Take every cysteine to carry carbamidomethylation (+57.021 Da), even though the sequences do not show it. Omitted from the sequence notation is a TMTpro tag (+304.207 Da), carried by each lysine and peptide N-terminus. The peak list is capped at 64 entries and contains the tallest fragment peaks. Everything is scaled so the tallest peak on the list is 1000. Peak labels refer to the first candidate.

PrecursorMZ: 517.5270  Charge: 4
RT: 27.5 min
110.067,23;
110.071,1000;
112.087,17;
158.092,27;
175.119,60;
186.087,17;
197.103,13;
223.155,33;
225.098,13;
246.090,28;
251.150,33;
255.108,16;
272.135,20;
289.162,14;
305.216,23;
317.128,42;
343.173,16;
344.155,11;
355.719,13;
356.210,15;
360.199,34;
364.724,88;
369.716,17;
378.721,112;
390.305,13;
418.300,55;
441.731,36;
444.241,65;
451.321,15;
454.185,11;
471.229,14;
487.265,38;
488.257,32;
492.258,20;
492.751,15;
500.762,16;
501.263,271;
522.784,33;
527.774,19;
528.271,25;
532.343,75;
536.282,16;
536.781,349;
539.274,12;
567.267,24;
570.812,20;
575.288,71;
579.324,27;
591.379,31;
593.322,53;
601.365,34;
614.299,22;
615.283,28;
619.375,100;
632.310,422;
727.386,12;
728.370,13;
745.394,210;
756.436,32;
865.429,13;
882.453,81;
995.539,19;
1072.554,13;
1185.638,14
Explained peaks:
110.071: imm. H
112.087: imm. R-NH3
158.092: y_1-NH3
175.119: y_1
186.087: internal NA
197.103: internal SH-CO
223.155: internal LH-CO
225.098: internal SH
246.090: internal MN
251.150: internal LH
272.135: y_2-NH3
289.162: y_2
305.216: intact tag
317.128: internal MNA
343.173: y_3-NH3
344.155: internal GSQA
360.199: y_3
369.716: b_4-H2O++
378.721: b_4++
390.305: a_1
418.300: b_1
441.731: y_8++
444.241: b_5++
454.185: internal HMNA
471.229: y_4-NH3
488.257: y_4
492.258: b_6-H2O++
492.751: b_6-NH3++
501.263: b_6++
527.774: b_7-H2O++
528.271: b_7-NH3++
532.343: b_2
536.781: b_7++
575.288: y_5
591.379: a_3
593.322: b_8++
601.365: b_3-H2O
614.299: y_6-H2O
615.283: y_6-NH3
619.375: b_3
632.310: y_6
727.386: y_7-H2O
728.370: y_7-NH3
745.394: y_7
756.436: b_4
865.429: y_8-NH3
882.453: y_8
995.539: y_9
1072.554: b_7
1185.638: b_8
Putative peptide: LNSHMNALHLGSQANR
Assignment confidence: 99%
Other possibilities: -
Modifications: only the fixed ones
Formula: C80[13C]7H144N28[15N]2O26S
Calculated mass: 2066.0764 Da
Intensity explained: 91%
Backbone bonds with an ion: 15 of 15
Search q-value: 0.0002
Precursor neutral mass: 2066.079 Da
Order not fixed by the main ion series: none

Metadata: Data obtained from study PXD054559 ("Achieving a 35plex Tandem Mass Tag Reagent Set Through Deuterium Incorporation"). Taxonomy: Homo sapiens. Experimental condition: material: cells. The enzyme used for digestion was trypsin. The fragments were produced by HCD.